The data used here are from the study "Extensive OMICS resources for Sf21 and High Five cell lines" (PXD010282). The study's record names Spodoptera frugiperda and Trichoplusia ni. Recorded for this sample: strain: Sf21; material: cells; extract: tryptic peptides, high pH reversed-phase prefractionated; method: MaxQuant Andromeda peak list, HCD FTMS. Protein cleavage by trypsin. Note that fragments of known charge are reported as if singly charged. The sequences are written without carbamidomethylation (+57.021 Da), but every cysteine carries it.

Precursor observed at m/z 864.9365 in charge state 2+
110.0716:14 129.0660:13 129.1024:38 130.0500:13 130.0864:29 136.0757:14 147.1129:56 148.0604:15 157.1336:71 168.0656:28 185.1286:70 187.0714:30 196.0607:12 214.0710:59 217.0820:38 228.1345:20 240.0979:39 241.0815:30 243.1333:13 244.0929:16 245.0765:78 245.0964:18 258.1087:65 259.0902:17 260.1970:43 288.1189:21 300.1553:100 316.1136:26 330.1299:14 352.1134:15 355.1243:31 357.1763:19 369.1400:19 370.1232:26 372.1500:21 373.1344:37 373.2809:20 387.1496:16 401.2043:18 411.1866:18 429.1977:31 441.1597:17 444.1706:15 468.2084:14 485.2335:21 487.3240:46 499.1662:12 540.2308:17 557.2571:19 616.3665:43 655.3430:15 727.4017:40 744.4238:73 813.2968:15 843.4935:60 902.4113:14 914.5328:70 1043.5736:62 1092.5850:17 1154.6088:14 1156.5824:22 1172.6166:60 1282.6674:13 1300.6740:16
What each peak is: 300.1553 b3+, 245.0765 internal-DE, 744.4238 y6+, 157.1336 a2+, 185.1286 b2+, 914.5328 y8+, 258.1087 internal-EQ, 1043.5736 y9+, 1172.6166 y10+, 843.4935 y7+, 147.1129 y1+, 487.3240 y4+, 260.1970 y2+, 616.3665 y5+, 727.4017 y6-NH3+, 240.0979 internal-EQ-H2O, 129.1024 y1-H2O+, 217.0820 internal-DE-CO, 373.1344 internal-DEQ, 355.1243 internal-DEQ-H2O, 429.1977 b4+, 241.0815 internal-EE-H2O, 187.0714 internal-AD, 130.0864 y1-NH3+, 316.1136 internal-ADE, 372.1500 internal-QEN, 485.2335 internal-QENL, 373.2809 y3+, 228.1345 internal-VQ, 357.1763 internal-VQE, 369.1400 internal-EQE-H2O, 557.2571 b5+, 411.1866 b4-H2O+, 401.2043 a4+, 259.0902 internal-EE, 540.2308 b5-NH3+, 244.0929 internal-EN, 387.1496 internal-EQE, 1300.6740 y11+, 444.1706 internal-ADEQ, 330.1299 internal-EEA, 1154.6088 y10-H2O+, 1282.6674 y11-H2O+
Interpretation: LADEQEEAVQENLLK (0.99)
Modified residues: none; Formula: C73H121N19O29; Theoretical neutral mass: 1727.8578 Da; Error: +0.4 ppm; Intensity explained: 80%; Cleavages seen: 13 of 14; Species: Spodoptera frugiperda